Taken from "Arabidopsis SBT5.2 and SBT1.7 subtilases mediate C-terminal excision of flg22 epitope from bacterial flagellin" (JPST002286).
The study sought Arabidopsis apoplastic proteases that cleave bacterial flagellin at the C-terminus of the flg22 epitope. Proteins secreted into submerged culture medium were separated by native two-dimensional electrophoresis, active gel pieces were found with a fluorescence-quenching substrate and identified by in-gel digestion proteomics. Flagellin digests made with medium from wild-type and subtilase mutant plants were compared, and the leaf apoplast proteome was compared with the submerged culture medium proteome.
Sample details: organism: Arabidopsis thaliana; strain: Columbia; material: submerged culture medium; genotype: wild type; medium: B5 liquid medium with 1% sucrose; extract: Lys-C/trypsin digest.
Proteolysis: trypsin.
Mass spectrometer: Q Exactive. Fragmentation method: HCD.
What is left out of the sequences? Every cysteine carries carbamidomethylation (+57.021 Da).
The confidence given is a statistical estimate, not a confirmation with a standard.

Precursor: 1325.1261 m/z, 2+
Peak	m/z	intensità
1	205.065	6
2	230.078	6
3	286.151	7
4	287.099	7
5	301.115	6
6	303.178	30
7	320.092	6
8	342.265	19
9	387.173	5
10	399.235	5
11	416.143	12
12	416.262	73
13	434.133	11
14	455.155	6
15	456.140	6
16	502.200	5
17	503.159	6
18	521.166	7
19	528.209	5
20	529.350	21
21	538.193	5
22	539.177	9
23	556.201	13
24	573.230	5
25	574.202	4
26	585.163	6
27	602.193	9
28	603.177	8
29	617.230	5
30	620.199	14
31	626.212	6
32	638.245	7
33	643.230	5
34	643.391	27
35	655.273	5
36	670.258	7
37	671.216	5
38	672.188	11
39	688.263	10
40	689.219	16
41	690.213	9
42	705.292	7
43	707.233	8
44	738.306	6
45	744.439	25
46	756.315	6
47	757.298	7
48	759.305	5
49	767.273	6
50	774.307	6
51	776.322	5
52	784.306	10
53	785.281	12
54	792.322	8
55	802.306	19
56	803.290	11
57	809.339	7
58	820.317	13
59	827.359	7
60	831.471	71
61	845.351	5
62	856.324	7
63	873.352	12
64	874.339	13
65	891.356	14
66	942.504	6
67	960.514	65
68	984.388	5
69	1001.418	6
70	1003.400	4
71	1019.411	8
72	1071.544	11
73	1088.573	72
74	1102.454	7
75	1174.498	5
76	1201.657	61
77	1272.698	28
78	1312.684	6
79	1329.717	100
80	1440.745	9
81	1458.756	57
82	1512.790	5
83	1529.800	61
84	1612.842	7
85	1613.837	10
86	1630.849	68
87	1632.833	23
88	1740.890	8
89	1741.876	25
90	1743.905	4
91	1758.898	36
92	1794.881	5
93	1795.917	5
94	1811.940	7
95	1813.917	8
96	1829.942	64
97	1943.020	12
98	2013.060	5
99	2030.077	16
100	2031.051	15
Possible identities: {"N(deam)ANDGM(ox)SLAQTAEGALQESTNILQR": "50%", "NAN(deam)DGM(ox)SLAQTAEGALQESTNILQR": "50%"}
The peaks do not settle the modification site.
Protein match: Flagellin (fliC, Q884Y7) | Protein positions: 67-91 | Precursor neutral mass: 2648.238 Da
What each peak is, taking the likeliest candidate:
ion	m/z
int. GM(ox)	205.07
int. ND	230.08
y2-NH3	286.15
int. NDG	287.10
b3	301.12
y2	303.18
int. DGM(ox)	320.09
y3-NH3	399.24
b4	416.14
y3	416.26
int. NDGM(ox)	434.13
b5-H2O	455.16
b5-NH3	456.14
y4	529.35
b6-CH4SO	556.20
b6-H2O	602.19
b6-NH3	603.18
b6	620.20
b7-CH4SO	643.23
y5	643.39
b7-H2O	689.22
b7-NH3	690.21
b7	707.23
y6	744.44
b8-CH4SO	756.32
a8	792.32
b8-H2O	802.31
b8-NH3	803.29
b8	820.32
b9-CH4SO	827.36
y7	831.47
b9-H2O	873.35
b9	891.36
y8-H2O	942.50
y8	960.51
b10	1019.41
y9-NH3	1071.54
y9	1088.57
b11-H2O	1102.45
y10	1201.66
y11	1272.70
y12-NH3	1312.68
y12	1329.72
y13-H2O	1440.75
y13	1458.76
y14	1529.80
y15-H2O	1612.84
y15-H2O 13C	1613.84
y15	1630.85
y16-H2O	1740.89
y16-NH3	1741.88
y16	1758.90
y17-H2O	1811.94
y17	1829.94
y18	1943.02